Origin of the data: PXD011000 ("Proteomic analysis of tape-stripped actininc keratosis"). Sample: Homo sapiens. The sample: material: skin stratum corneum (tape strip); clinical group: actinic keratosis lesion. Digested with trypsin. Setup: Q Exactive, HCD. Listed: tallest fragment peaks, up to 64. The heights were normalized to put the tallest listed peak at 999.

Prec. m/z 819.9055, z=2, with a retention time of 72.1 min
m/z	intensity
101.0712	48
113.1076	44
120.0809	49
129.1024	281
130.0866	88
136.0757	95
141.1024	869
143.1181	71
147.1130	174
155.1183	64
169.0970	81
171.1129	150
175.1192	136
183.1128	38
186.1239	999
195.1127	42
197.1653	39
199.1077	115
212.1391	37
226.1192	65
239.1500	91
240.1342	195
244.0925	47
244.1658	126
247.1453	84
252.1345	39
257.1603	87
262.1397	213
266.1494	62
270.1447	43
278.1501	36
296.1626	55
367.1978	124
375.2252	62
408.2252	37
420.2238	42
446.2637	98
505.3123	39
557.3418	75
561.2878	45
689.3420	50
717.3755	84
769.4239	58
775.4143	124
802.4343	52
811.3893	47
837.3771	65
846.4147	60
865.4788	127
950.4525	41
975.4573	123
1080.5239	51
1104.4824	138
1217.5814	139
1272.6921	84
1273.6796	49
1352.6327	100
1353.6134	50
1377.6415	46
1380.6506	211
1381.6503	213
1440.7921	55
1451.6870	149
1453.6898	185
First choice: (+57.02)-KTGSQYDIQDAIDK (prob. 0.85)
Calculated monoisotopic mass: 1637.7897 Da; Precursor error: +4.1 ppm; Share of listed intensity explained: 37%; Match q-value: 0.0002; Source protein: Desmoplakin (DSP, P15924); Residues: 2523-2536; Species: Homo sapiens
Assignments:
  186.1239 b1+
  129.1024 y1-H2O+
  262.1397 y2+
  1453.6898 y13+
  147.1130 y1+
  1352.6327 y12+
  446.2637 y4+
  136.0757 imm(Y)
  130.0866 y1-NH3+
  837.3771 b7+
  375.2252 y3+
  802.4343 y7+
  1080.5239 y9+
  689.3420 y6+
  101.0712 imm(Q)
  811.3893 precursor-NH3++
  561.2878 y5+
  270.1447 b2-NH3+
  950.4525 b8+